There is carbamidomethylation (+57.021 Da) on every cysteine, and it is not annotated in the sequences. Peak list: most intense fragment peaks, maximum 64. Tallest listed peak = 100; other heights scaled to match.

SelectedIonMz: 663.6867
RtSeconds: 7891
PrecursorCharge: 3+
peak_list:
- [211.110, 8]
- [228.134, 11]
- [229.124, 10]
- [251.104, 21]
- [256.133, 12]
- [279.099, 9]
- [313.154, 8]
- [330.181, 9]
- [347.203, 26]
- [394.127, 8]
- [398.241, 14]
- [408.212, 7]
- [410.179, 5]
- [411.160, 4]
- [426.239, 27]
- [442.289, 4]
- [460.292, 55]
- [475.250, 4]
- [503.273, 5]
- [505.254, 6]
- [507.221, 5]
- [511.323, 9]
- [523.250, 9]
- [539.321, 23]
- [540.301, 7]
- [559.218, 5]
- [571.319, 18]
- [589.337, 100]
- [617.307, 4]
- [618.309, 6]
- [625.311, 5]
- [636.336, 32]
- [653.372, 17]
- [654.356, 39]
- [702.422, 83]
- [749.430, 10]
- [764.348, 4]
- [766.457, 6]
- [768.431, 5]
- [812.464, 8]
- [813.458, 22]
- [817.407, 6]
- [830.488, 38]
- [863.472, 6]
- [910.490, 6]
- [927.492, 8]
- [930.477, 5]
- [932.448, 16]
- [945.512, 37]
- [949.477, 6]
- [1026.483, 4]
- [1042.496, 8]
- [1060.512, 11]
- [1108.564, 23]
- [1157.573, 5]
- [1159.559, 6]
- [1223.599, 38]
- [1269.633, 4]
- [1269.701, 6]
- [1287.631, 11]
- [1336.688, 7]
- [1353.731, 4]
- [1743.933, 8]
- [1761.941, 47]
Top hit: LNPGTGLIDYDQLELTAR
Chance of being right: 0.99
Modifications: none | Elemental formula: C87H141N23O30 | Theoretical neutral mass: 1988.0215 Da | Error: +8.4 ppm | Intensity explained: 78% | Taxon: Xenopus laevis | Precursor neutral mass: 1988.038 Da
Fragment matches: 211.110: b2-17, 228.134: b2, 251.104: int. DY-28, 256.133: int. PGT, 279.099: int. DY, 313.154: int. PGTG, 330.181: y3-17, 347.203: y3, 394.127: int. DYD, 426.239: int. PGTGL, 442.289: y4-18, 460.292: y4, 523.250: b6-17, 539.321: int. PGTGLI, 571.319: y5-18, 589.337: y5, 636.336: b7-17, 653.372: b7, 702.422: y6, 749.430: b8-17, 766.457: b8, 812.464: y7-18, 813.458: y7-17, 830.488: y7, 863.472: b9-18, 927.492: y8-18, 945.512: y8, 1108.564: y9, 1159.559: b11, 1223.599: y10, 1269.633: b12-18, 1287.631: b12, 1336.688: y11, 1743.933: y16-18, 1761.941: y16

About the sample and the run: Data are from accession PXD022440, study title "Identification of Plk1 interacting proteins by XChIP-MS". The sample derives from Xenopus laevis. Recorded for this sample: material: chromatin immunoprecipitate from sperm nuclei replicated in egg extract; extract: formaldehyde cross-linked chromatin immunoprecipitation, in-gel tryptic digest. Protease: trypsin. Run on TripleTOF 4600.